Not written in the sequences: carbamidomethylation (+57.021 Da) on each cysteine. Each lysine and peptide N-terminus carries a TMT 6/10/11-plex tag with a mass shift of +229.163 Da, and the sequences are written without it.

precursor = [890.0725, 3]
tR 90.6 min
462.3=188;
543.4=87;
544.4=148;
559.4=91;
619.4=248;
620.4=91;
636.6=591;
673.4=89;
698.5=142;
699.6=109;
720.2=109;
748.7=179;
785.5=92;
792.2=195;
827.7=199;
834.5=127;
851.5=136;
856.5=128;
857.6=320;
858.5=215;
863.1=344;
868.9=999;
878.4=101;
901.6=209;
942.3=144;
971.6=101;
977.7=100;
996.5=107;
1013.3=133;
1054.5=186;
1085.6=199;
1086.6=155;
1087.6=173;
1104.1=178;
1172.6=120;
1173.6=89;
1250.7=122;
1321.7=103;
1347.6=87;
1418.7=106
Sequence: SEGGLGGNWYAM[+15.9949]DNSGEHVTWR (confidence 99%)
Modifications: oxidation on M12
Elemental formula: C112[13C]4H167N32[15N]O38S
Precursor error: -0.7 ppm
Backbone bonds with an ion: 10 of 21
Protein match: Cation-independent mannose-6-phosphate receptor (IGF2R, P11717)
Position in protein: 786-807
Protein's organism: Homo sapiens
Residues whose order the peaks leave open: S1-L5, G6-N8, M12-D13, S15-E17, T20-R22
Labelled peaks: 462.3: y3 | 698.5: y5 | 971.6: y8 | 1085.6: y9 | 1347.6: y11 | 1418.7: y12 | 673.4: b5 | 901.6: b8 | 1087.6: b9 | 1250.7: b10 | 1321.7: b11 | 1054.5: b18(2+) | 1104.1: b19(2+) | 543.4: y4-18 or y9(2+) | 544.4: y4-17 or b9(2+) | 1086.6: y9 isotope

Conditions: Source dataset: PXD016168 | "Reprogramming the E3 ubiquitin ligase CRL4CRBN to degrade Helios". Sample origin: Homo sapiens. Experimental condition: run type: fraction series; strain: Jurkat; material: cells; health: T-cell acute lymphoblastic leukemia cell line; time: 4 hours; tmt channels: vehicle (DMSO) x3, ALV1 1 µM, ALV2 1 µM; fraction: 23. Cleavage enzyme: trypsin. Instrument = Orbitrap Fusion Lumos; fragmentation = CID. The fragment scans are low resolution (about ±0.5 m/z).